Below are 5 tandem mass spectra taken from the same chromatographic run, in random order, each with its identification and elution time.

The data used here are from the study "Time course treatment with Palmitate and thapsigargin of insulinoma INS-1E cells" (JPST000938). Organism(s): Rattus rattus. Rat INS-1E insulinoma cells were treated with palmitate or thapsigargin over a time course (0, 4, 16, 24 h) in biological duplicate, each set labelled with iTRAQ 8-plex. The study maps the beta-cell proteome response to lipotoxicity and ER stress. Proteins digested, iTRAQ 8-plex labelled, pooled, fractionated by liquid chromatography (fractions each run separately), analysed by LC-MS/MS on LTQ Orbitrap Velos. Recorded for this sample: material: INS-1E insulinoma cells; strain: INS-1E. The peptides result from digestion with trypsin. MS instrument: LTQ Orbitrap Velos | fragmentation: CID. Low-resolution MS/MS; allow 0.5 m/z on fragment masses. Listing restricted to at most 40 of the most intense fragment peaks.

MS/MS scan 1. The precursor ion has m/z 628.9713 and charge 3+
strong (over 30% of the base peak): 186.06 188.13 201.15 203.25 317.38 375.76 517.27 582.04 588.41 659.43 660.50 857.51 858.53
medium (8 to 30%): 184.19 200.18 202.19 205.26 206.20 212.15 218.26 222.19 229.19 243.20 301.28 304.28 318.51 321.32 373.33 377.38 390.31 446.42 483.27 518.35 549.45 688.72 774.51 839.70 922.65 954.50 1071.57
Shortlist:
#1 [iTRAQ8plex]-SRSDVDM[Oxidation]DAAAEAAR (99%)
Peak identities: y2-NH3 = 229.19 | y3 = 317.38 | y7-H2O 2+ = 321.32 | b4 2+ = 375.76 | y4 = 446.42 | y5 = 517.27 | y5 isotope = 518.35 | y6 = 588.41 | y7 = 659.43 | y7 isotope = 660.50 | y8 = 774.51
Elution time: 12.7 minutes

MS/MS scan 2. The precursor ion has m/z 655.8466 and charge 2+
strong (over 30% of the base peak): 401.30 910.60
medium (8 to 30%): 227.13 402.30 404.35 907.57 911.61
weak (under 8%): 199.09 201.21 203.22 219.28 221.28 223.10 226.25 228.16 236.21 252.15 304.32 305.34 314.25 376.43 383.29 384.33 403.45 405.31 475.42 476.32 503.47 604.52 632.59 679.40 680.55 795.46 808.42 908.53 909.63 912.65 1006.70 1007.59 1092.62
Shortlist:
#1 [iTRAQ8plex]-VVEYDPER (99%)
Peak identities: y2 = 304.32 | a1 = 376.43 | y3-H2O = 383.29 | y3-NH3 = 384.33 | y3 = 401.30 | y3 isotope = 402.30 | b1 = 404.35 | b1 isotope = 405.31 | a2 = 475.42 | b2 = 503.47 | a3 = 604.52 | y5 = 679.40 | y5 isotope = 680.55 | y6 = 808.42 | y7 = 907.57 | y7 isotope = 908.53 | b5 = 910.60 | b5 isotope = 911.61 | b6 = 1007.59
Elution time: 33.4 minutes

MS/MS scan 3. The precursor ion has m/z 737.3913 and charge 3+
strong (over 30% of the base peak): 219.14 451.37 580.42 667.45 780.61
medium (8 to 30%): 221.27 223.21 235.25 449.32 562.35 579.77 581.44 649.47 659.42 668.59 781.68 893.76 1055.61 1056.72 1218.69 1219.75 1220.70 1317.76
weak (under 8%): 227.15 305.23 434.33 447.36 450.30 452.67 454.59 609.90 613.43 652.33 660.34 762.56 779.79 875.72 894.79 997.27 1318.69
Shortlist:
#1 [iTRAQ8plex]-C[Carbamidomethyl]EFQDAYVLLSEK[iTRAQ8plex] (99%)
Peak identities: y1-NH3 = 434.33 | y5 2+ = 447.36 | y1 = 451.37 | y2 = 580.42 | y2 isotope = 581.44 | b7 2+ = 609.90 | y3-H2O = 649.47 | b8 2+ = 659.42 | y3 = 667.45 | y3 isotope = 668.59 | y4-H2O = 762.56 | y4 = 780.61 | y4 isotope = 781.68 | y5-H2O = 875.72 | y5 = 893.76 | y5 isotope = 894.79 | b6 = 1055.61 | b6 isotope = 1056.72 | b7 = 1218.69 | b7 isotope = 1219.75 | b8 = 1317.76 | b8 isotope = 1318.69
Elution time: 57.7 minutes

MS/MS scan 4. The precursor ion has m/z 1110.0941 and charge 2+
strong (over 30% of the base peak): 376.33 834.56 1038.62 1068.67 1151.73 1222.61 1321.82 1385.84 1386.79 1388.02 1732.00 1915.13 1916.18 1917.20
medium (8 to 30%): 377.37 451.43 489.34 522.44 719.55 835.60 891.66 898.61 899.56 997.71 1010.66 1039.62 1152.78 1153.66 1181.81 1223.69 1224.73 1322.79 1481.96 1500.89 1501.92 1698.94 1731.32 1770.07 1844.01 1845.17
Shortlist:
#1 [iTRAQ8plex]-ALTEDGFLAVC[Carbamidomethyl]SEAK[iTRAQ8plex] (99%)
Peak identities: b1 = 376.33 | b1 isotope = 377.37 | y1 = 451.43 | b2 = 489.34 | y2 = 522.44 | b4 = 719.55 | b5 = 834.56 | b5 isotope = 835.60 | b6 = 891.66 | y5 = 898.61 | y5 isotope = 899.56 | y6 = 997.71 | a7 = 1010.66 | b7 = 1038.62 | b7 isotope = 1039.62 | y7 = 1068.67 | b8 = 1151.73 | b8 isotope = 1152.78 | y8 = 1181.81 | b9 = 1222.61 | b9 isotope = 1223.69 | b10 = 1321.82 | b10 isotope = 1322.79 | y10 = 1385.84 | y10 isotope = 1386.79 | b11 = 1481.96 | y11 = 1500.89 | y14 = 1844.01
Elution time: 51.2 minutes

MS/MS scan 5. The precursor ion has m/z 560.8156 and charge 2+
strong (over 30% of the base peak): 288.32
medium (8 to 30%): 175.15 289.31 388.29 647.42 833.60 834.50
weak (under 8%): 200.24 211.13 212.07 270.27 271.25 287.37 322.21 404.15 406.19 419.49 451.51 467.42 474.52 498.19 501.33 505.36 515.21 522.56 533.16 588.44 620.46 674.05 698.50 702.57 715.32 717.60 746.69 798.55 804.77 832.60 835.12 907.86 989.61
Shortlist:
#1 [iTRAQ8plex]-NLDADLR (85%)
Peak identities: y1 = 175.15 | y2-H2O = 270.27 | y2 = 288.32 | b1 = 419.49 | y4 = 474.52 | b3 = 647.42 | y6 = 702.57 | b5 = 833.60 | b5 isotope = 834.50
Elution time: 29.5 minutes